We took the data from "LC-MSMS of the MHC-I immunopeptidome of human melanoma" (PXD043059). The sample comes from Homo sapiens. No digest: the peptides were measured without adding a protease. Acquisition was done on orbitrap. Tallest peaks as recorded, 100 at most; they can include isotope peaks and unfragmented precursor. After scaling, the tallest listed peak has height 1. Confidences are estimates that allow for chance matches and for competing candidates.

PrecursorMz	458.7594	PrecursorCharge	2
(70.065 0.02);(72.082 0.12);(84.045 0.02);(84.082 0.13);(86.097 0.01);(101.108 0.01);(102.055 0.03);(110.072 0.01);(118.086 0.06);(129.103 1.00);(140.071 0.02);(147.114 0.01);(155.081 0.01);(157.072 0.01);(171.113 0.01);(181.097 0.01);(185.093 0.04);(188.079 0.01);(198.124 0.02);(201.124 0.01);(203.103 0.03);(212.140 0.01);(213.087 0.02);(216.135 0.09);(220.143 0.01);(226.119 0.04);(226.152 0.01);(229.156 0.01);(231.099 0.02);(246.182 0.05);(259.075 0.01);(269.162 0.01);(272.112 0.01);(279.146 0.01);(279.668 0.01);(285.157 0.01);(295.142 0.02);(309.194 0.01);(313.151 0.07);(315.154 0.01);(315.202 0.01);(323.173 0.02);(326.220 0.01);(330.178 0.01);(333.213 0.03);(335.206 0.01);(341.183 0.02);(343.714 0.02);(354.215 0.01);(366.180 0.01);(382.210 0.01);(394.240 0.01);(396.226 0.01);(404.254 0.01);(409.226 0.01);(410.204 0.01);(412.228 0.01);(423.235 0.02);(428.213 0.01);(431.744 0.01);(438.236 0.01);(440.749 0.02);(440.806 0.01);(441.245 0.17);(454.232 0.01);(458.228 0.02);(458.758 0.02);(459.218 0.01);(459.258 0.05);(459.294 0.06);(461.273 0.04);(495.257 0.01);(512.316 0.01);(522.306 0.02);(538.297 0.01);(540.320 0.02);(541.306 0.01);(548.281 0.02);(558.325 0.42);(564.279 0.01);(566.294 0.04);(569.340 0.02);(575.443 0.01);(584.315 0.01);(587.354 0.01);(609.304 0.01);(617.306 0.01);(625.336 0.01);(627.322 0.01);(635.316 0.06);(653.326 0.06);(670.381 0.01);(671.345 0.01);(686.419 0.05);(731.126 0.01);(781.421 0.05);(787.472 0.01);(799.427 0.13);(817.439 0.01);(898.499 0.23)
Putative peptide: ETKPGASKV, confident
Elemental formula: C39H69N11O14
Monoisotopic mass: 915.5025 Da
Explained intensity: 46%
Bond coverage: 8 of 8
Protein's organism: Homo sapiens
Neutral mass: 915.504 Da
Residues the ladder does not order: none
Peak assignments:
| m/z | ion |
|---|---|
| 70.07 | immonium P |
| 72.08 | immonium V |
| 84.05 | immonium E-H2O |
| 84.08 | immonium K-NH3 |
| 101.11 | immonium K |
| 102.06 | a1 |
| 118.09 | y1 |
| 203.10 | a2 |
| 213.09 | b2-H2O |
| 226.12 | internal PGA |
| 229.16 | y2-NH3 |
| 231.10 | b2 |
| 246.18 | y2 |
| 279.67 | y6(2+) |
| 313.15 | internal PGAS |
| 315.20 | y3-H2O |
| 333.21 | y3 |
| 341.18 | b3-H2O |
| 343.71 | y7(2+) |
| 354.22 | internal KPGA |
| 394.24 | y8(2+) |
| 404.25 | y4 |
| 438.24 | b4-H2O |
| 441.25 | internal PGASK |
| 458.76 | precursor(2+) |
| 461.27 | y5 |
| 495.26 | b5-H2O |
| 540.32 | y6-H2O |
| 558.33 | y6 |
| 566.29 | b6-H2O |
| 653.33 | b7-H2O |
| 686.42 | y7 |
| 781.42 | b8-H2O |
| 787.47 | y8 |
| 799.43 | b8 |